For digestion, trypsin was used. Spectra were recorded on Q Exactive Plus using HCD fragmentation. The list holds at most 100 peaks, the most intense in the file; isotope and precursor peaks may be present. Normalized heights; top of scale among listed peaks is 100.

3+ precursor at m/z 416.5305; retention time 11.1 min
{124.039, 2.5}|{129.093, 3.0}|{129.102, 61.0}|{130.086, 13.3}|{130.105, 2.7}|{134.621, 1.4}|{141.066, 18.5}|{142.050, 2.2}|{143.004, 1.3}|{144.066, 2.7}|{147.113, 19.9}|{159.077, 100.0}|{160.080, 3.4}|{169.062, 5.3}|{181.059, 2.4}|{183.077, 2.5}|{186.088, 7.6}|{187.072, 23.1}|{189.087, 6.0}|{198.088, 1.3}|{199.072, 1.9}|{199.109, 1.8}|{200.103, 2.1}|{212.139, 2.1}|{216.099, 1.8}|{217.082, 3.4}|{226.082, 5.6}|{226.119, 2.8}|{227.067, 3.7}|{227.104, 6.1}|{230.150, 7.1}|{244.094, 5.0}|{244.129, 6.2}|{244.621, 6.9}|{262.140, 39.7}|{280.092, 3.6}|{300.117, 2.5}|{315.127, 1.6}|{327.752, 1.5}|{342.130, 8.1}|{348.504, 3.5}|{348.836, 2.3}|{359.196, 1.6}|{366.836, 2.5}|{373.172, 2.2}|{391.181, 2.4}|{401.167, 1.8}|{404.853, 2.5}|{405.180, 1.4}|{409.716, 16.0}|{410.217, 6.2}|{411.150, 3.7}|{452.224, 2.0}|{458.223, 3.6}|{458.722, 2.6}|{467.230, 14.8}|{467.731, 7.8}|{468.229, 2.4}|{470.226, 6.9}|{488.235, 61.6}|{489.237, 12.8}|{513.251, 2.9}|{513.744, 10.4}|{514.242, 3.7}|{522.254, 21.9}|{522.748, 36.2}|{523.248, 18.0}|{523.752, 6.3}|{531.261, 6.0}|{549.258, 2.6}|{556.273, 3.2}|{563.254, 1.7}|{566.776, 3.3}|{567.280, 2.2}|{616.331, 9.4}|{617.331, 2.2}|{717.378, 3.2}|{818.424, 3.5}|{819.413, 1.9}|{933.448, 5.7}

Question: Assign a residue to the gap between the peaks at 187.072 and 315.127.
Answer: The spacing of 128.055 matches glutamine (Q), whose residue mass is 128.059.

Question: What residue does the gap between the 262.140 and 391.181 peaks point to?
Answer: Spacing 129.041 -> glutamate (E), residue mass 129.043.

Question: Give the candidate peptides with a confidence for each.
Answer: DAQDTTKPEDK, very strong, 99%

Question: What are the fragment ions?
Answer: 147.113 is y1 +K | 262.140 is y2 +D | 391.181 is y3 +E | 488.235 is y4 +P | 244.621 is y4^2+ | 616.331 is y5 +K | 717.378 is y6 +T | 359.196 is y6^2+ | 818.424 is y7 +T | 409.716 is y7^2+ | 933.448 is y8 +D | 467.230 is y8^2+ | 531.261 is y9^2+ +Q | 566.776 is y10^2+ +A | 187.072 is b2 +DA | 315.127 is b3 +Q | 129.102 is y1-H2O | 130.086 is y1-NH3 | 244.129 is y2-H2O | 373.172 is y3-H2O | 470.226 is y4-H2O | 458.223 is y8-H2O^2+ | 522.254 is y9-H2O^2+ | 522.748 is y9-NH3^2+ | 169.062 is b2-H2O | 159.077 is a2 | 189.087 is DT-CO internal | 199.072 is DT-H2O internal | 199.109 is PE-CO internal | 200.103 is AQ internal | 212.139 is TK-H2O internal | 216.099 is QD-CO internal | 217.082 is DT internal | 227.104 is PE internal | 230.150 is TK internal | 244.094 is QD internal | 342.130 is PED internal | 130.105 is y1-H2O isotope | 160.080 is a2 isotope | 410.217 is y7^2+ isotope | 458.722 is y8-H2O^2+ isotope | 467.731 is y8^2+ isotope | 468.229 is y8^2+ 2nd isotope | 489.237 is y4 isotope | 523.248 is y9-NH3^2+ isotope | 523.752 is y9-NH3^2+ 2nd isotope | 567.280 is y10^2+ isotope | 617.331 is y5 isotope

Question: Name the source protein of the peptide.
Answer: Brain acid soluble protein 1 (BASP1, P80724), residues 62 to 72.